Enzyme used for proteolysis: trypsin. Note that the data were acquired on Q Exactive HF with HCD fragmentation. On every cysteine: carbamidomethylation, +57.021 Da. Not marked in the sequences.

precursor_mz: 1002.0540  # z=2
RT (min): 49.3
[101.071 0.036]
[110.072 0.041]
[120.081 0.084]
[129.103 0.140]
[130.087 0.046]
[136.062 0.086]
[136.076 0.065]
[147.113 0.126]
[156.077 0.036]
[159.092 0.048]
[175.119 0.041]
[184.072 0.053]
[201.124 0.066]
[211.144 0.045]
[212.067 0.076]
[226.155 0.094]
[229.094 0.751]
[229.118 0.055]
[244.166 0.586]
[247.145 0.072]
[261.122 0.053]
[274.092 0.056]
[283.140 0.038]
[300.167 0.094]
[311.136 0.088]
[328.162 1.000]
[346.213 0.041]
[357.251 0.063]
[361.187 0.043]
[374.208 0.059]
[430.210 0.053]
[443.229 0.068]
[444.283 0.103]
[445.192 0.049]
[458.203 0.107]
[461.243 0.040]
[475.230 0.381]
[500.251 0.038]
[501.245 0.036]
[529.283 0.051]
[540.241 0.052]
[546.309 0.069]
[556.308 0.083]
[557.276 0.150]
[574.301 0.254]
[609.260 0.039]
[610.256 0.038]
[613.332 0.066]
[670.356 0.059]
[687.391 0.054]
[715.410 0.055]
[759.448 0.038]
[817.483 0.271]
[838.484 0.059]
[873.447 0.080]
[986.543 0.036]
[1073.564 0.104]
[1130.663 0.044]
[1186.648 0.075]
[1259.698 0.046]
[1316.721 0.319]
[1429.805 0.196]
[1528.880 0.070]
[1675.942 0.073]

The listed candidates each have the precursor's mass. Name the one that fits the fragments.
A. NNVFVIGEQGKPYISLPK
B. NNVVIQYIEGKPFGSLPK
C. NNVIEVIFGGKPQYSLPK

The answer is NNVFVIGEQGKPYISLPK, option A. In terms of matched b and y ions, the counts are 19 for A, 9 for B and 9 for C.

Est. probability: 99%
Annotated peaks: 147.11: y1+, 244.17: y2+, 357.25: y3+, 444.28: y4+, 817.48: y7+, 1130.66: y10+, 1259.70: y11+, 1316.72: y12+, 1429.81: y13+, 715.41: y13++, 1528.88: y14+, 1675.94: y15+, 838.48: y15++, 229.09: b2+, 328.16: b3+, 475.23: b4+, 574.30: b5+, 687.39: b6+, 873.45: b8+, 129.10: y1-H2O+, 130.09: y1-NH3+, 226.16: y2-H2O+, 212.07: b2-NH3+, 311.14: b3-NH3+, 458.20: b4-NH3+, 557.28: b5-NH3+, 670.36: b6-NH3+, 300.17: a3+, 201.12: int. IS, 211.14: int. LP, 247.15: int. VF, 261.12: int. PY, 346.21: int. VFV, 361.19: int. NVF, 374.21: int. PYI, 443.23: int. EQGK, 461.24: int. PYIS, 101.07: imm. Q, 120.08: imm. F, 136.08: imm. Y